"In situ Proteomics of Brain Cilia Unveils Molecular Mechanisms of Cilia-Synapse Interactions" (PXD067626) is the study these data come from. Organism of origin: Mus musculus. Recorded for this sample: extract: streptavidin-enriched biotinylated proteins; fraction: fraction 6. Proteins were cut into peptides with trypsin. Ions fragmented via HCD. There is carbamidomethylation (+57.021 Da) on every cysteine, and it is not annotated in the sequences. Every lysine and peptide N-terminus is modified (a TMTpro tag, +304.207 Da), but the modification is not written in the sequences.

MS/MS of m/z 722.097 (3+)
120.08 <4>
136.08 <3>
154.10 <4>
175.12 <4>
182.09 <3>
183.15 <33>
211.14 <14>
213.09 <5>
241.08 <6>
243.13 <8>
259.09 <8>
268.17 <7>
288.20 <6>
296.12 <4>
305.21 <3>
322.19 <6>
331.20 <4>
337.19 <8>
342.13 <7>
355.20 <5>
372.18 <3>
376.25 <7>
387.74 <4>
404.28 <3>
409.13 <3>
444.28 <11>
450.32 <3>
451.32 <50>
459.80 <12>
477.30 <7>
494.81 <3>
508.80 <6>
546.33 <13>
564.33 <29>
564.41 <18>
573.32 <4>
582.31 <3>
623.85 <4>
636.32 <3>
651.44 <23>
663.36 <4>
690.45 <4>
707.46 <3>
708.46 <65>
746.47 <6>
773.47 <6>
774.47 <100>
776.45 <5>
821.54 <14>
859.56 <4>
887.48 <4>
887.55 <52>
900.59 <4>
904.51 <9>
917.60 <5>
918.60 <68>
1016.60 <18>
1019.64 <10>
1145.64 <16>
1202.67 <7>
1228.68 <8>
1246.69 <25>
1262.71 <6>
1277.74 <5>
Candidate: ATSPLIEETPIGSIK [almost certain, 99%]
Share of listed intensity explained: 81%; Bond coverage: 13 of 14; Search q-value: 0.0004; Protein: Ankyrin-2 (Ank2, Q8C8R3); Location: 1720-1734; Organism: Mus musculus; Observed mass: 2163.269 Da
Ions assigned: 183.15 int PL-CO, 211.14 int PL, 241.08 int EE-H2O, 243.13 int IE, 259.09 int EE, 268.17 int PIG, 305.21 cleaved tag, 355.20 int PIGS, 372.18 int IEE, 376.25 b1, 451.32 y1, 459.80 y6++, 477.30 b2, 546.33 b3-H2O, 564.33 b3, 564.41 y2, 582.31 int PLIEE, 651.44 y3, 690.45 y4-H2O, 708.46 y4, 746.47 a5, 774.47 b5, 821.54 y5, 859.56 a6, 887.55 b6, 900.59 y6-H2O, 918.60 y6, 1016.60 b7, 1019.64 y7, 1145.64 b8, 1228.68 b9-H2O, 1246.69 b9, 1277.74 y9